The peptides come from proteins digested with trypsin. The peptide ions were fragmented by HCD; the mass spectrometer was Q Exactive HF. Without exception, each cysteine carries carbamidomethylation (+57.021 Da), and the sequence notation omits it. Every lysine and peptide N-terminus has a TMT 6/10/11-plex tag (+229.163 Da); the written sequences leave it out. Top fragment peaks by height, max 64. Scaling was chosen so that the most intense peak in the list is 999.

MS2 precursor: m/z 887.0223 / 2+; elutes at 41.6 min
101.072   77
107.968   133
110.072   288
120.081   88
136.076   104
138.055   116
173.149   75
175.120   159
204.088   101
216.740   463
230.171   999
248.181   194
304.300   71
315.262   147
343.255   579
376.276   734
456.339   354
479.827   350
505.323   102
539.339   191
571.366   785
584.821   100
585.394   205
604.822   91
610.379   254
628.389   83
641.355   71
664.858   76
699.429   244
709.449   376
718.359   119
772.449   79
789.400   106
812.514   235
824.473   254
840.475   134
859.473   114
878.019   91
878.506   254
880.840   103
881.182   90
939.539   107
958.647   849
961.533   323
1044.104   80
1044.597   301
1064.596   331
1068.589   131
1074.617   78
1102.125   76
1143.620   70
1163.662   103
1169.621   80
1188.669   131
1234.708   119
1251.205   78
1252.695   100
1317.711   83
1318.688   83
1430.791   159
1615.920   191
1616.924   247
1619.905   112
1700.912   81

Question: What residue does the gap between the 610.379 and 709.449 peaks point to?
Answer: The observed gap, 99.070, agrees with the residue mass of valine (V), 99.068.

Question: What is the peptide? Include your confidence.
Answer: IIENLHDVAYK - 0.99

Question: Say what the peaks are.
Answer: 376.276 = y1+, 539.339 = y2+, 610.379 = y3+, 709.449 = y4+, 824.473 = y5+, 961.533 = y6+, 1074.617 = y7+, 1188.669 = y8+, 1317.711 = y9+, 1430.791 = y10+, 343.255 = b1+, 456.339 = b2+, 699.429 = b4+, 812.514 = b5+, 1064.596 = b7+, 1163.662 = b8+, 1234.708 = b9+, 315.262 = a1+, 878.019 = p-H2O++, 878.506 = p-NH3++, 110.072 = immonium H, 136.076 = immonium Y, 230.171 = cleaved tag

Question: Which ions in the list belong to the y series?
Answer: y1, y2, y3, y4, y5, y6, y7, y8, y9 and y10.

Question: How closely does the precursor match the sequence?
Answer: Expected m/z 887.0192; deviation +3.5 ppm.